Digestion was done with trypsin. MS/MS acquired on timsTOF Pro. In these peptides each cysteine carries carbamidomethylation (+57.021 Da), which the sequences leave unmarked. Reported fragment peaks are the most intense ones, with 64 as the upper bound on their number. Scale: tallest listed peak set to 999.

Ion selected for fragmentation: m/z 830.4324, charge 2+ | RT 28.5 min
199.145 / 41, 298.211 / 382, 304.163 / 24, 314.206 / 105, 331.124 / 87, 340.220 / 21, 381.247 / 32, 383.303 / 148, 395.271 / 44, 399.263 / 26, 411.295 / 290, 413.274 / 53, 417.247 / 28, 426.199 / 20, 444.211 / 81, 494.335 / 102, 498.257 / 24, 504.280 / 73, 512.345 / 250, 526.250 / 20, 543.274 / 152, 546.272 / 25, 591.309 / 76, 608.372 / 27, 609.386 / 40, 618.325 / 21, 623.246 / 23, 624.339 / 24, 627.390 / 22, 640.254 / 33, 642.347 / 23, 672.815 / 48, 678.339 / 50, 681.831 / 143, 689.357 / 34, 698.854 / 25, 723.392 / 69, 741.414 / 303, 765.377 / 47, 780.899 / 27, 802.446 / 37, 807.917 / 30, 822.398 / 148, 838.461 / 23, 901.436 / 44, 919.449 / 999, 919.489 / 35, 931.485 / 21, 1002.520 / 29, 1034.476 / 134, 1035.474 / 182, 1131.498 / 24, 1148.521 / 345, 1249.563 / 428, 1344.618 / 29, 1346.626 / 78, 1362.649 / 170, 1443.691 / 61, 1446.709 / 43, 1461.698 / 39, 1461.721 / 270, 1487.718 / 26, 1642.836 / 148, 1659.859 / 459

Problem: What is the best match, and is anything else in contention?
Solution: VVVITNDPGSSSSIER, firm

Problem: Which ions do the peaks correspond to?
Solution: y2 (304.163); y3 (417.247); y4 (504.280); y5 (591.309); y6 (678.339); y7 (765.377); y8 (822.398); y9 (919.449); y10 (1034.476); y11 (1148.521); y12 (1249.563); y13 (1362.649); y13²⁺ (681.831); y14 (1461.721); y15²⁺ (780.899); b2 (199.145); b3 (298.211); b4 (411.295); b5 (512.345); b7 (741.414); b8 (838.461); y9-H2O (901.436); y11-NH3 (1131.498); y13-H2O²⁺ (672.815); y14-H2O (1443.691); b5-H2O (494.335); b6-H2O (608.372); a4 (383.303); prec (1659.859); internal VIT (314.206); internal TND (331.124); internal VVIT (413.274); internal ITND (444.211)

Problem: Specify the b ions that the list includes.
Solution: b2, b3, b4, b5, b7 and b8.

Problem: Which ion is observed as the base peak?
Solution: m/z: 919.449 | Ion: y9 | Description: the last 9 residues (PGSSSSIER), charge 1+

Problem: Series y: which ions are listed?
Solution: y2, y3, y4, y5, y6, y7, y8, y9, y10, y11, y12, y13, y14 and y15.

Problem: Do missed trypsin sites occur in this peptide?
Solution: Missed cleavages: none.